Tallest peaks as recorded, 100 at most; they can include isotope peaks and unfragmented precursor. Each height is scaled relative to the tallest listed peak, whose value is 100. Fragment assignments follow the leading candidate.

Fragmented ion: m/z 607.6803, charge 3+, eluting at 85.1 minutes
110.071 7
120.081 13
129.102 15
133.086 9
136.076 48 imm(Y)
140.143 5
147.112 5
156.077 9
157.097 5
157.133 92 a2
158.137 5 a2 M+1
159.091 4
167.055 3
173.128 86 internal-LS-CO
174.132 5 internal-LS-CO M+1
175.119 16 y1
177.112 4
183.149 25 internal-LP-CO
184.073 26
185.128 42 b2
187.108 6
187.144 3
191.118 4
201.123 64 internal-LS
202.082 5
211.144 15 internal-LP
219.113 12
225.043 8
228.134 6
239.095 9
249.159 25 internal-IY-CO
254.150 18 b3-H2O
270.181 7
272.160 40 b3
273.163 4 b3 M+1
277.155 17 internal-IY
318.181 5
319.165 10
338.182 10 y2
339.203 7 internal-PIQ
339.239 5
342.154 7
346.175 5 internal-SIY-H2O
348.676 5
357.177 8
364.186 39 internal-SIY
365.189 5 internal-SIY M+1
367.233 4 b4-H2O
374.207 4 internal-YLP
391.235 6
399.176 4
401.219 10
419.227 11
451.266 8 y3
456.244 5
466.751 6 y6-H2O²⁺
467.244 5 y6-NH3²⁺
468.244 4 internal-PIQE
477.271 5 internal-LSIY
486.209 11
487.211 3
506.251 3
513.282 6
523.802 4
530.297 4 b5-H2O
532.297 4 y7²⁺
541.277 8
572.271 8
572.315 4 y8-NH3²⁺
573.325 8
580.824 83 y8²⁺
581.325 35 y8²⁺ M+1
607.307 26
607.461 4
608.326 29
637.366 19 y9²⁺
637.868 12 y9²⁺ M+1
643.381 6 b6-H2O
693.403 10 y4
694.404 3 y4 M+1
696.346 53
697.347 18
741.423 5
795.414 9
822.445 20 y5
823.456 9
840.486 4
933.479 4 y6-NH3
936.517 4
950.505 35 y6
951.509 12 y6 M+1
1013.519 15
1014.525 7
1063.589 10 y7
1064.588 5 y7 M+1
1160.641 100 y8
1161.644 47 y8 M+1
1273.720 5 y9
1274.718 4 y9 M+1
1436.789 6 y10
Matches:
  ALSIYLPIQEK(gg)IYR (99%)
Modified residues: a diglycine remnant of ubiquitin on K11 | Theoretical neutral mass: 1820.0196 Da | Bond coverage: 12 of 13 | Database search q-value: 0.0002 | From protein: sterol 22-desaturase (CYP61, K4MMI7) | Location: 164-177

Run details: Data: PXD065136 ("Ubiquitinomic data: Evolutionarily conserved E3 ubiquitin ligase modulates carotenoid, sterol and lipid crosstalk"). The material is from Phaffia rhodozyma. The sample: strain: CBS 6938; material: cells; time: 12 h culture; extract: K-ε-GG ubiquitin remnant peptide enrichment. enzyme=trypsin. Fragment spectra were generated by HCD and measured on Q Exactive HF-X.